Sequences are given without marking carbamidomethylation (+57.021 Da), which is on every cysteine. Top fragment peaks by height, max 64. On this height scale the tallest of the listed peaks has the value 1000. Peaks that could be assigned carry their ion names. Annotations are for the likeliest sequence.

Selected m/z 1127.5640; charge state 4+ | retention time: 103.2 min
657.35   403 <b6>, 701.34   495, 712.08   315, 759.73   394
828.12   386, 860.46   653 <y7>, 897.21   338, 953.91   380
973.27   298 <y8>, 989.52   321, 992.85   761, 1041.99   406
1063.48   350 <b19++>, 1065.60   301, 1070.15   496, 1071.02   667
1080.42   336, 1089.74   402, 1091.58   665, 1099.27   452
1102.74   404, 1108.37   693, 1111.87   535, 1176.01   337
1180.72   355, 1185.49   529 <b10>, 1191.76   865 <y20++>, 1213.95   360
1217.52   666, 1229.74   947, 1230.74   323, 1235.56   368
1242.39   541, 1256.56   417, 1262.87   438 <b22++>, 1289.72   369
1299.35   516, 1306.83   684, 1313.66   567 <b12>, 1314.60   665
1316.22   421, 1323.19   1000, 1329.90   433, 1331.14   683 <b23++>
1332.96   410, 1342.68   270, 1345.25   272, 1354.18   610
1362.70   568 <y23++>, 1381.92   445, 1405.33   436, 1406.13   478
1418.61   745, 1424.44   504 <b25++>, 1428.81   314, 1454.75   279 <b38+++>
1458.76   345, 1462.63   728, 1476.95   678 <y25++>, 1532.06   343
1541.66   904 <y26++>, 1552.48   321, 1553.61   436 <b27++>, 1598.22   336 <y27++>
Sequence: RAAPFNNWLDGAIEDLQDVWLVHSVEETQSLLTAHEQFK
Probability: 99%
Precursor mass error: +0.5 ppm
Backbone bonds with an ion: 14 of 38
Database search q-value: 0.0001
Precursor neutral mass: 4506.227 Da
Order not shown by the fragments: R1-N6, N7-D10, G11-A12, D15-L16, Q17-V19, W20-V22, S24-V25, T28-L31, T33-F38

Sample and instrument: Proteins were cut into peptides with trypsin. Fragmentation method: CID. The fragment scans are low resolution (about ±0.5 m/z).